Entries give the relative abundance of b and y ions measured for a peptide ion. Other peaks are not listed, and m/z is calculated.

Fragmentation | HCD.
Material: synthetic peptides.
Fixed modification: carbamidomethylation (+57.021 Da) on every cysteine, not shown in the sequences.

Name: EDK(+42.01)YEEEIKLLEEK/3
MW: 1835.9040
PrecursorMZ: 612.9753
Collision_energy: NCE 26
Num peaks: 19
147.113 4 y1+
245.077 2 b2+
276.155 11 y2+
380.234 3 y6++
405.198 2 y3+
415.182 3 b3+
436.776 6 y7++
501.298 5 y8++
518.282 3 y4+
565.819 19 y9++
630.340 56 y10++
631.366 9 y5+
711.872 100 y11++
716.864 2 b11++
759.461 5 y6+
796.924 15 y12++
854.438 5 y13++
872.545 3 y7+
1130.630 2 y9+

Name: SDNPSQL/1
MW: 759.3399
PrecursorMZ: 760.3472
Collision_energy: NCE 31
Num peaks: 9
203.066 5 b2+
260.160 18 y2+
317.109 34 b3+
347.193 11 y3+
414.162 12 b4+
444.245 100 y4+
501.194 19 b5+
558.288 12 y5+
629.253 10 b6+

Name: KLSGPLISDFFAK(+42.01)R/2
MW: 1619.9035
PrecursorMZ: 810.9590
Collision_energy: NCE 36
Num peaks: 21
175.119 27 y1+
242.186 14 b2+
329.218 9 b3+
345.224 7 y2+
386.240 4 b4+
416.262 10 y3+
563.330 10 y4+
596.377 4 b6+
618.343 1 y10++
709.461 4 b7+
710.398 80 y5+
825.425 19 y6+
911.520 4 b9+
912.457 100 y7+
1025.542 50 y8+
1138.625 15 y9+
1205.656 1 b11+
1235.678 43 y10+
1292.700 39 y11+
1379.732 84 y12+
1492.816 26 y13+

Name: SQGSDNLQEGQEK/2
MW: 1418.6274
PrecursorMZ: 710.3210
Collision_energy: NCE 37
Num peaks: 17
147.113 17 y1+
216.098 95 b2+
273.119 27 b3+
276.155 26 y2+
360.151 3 b4+
404.214 9 y3+
461.235 100 y4+
475.178 5 b5+
589.221 2 b6+
590.278 78 y5+
702.305 10 b7+
718.337 42 y6+
831.421 31 y7+
945.464 23 y8+
1060.491 16 y9+
1147.523 14 y10+
1204.544 62 y11+

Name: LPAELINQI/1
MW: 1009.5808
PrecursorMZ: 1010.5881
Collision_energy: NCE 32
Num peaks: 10
211.144 5 b2+
260.160 4 y2+
282.181 6 b3+
374.203 6 y3+
411.224 100 b4+
524.308 69 b5+
637.392 20 b6+
751.435 11 b7+
879.493 9 b8+
897.504 4 y8+

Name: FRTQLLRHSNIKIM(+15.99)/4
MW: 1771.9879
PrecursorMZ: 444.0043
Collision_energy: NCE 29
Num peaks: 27
166.053 42 y1+
267.145 16 b4++
279.137 42 y2+
304.177 16 b2+
351.542 21 b8+++
361.199 11 y6++
380.553 21 b9+++
405.224 11 b3+
407.232 68 y3+
418.567 37 b10+++
456.262 5 b11+++
458.280 53 b7++
498.960 11 b12+++
507.779 32 y8++
520.316 42 y4+
526.809 100 b8++
533.283 58 b4+
536.655 26 b13+++
542.647 95 y13+++
564.321 63 y9++
570.325 16 b9++
620.863 21 y10++
627.347 42 b10++
634.359 16 y5+
646.367 11 b5+
683.889 21 b11++
747.936 11 b12++